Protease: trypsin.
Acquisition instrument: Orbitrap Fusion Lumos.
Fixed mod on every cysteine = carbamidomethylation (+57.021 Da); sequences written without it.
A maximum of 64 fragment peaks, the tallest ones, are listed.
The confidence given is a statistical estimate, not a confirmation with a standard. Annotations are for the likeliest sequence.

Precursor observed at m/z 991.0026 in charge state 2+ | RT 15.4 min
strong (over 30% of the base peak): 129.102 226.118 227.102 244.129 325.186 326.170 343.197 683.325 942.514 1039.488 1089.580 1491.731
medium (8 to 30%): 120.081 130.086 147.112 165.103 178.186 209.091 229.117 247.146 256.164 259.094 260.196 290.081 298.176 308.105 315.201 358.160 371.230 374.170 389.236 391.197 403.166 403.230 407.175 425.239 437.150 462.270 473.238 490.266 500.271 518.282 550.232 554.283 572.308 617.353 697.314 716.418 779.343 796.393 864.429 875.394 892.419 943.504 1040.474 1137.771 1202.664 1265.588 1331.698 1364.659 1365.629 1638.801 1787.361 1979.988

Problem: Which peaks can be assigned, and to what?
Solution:
120.081,Imm-F
129.102,y1-H2O
130.086,y1-NH3
147.112,y1
226.118,b2-H2O
227.102,b2-NH3
229.117,int(EV)
244.129,b2
247.146,int(VF)
259.094,int(EE)
260.196,y2
290.081,int(CE)
308.105,int(FC)
315.201,a3
325.186,b3-H2O
326.170,b3-NH3
343.197,b3
358.160,int(VEE)
371.230,y3-H2O
374.170,int(FPE)
389.236,y3
403.166,int(CEL)
407.175,int(VFC)
425.239,int(PEVV)
437.150,int(FCE)
462.270,a4
473.238,b4-NH3
490.266,b4
500.271,y4-H2O
518.282,y4
550.232,int(FCEL)
554.283,int(PEVVE)
617.353,y5
683.325,int(PEVVEE)
716.418,y6
779.343,b6
864.429,a7
875.394,b7-NH3
892.419,b7
942.514,y8
1039.488,b8
1089.580,y9
1202.664,y10
1265.588,b10
1331.698,y11
1364.659,b11
1491.731,y12
1638.801,y13

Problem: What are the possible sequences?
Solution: DKVFCELFPEVVEEIK
ID confidence: very high, 99%

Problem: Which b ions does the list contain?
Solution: b2, b3, b4, b6, b7, b8, b10 and b11.

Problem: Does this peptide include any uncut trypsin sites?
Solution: 1, C-terminal to K2.

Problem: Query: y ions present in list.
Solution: y1, y2, y3, y4, y5, y6, y8, y9, y10, y11, y12 and y13.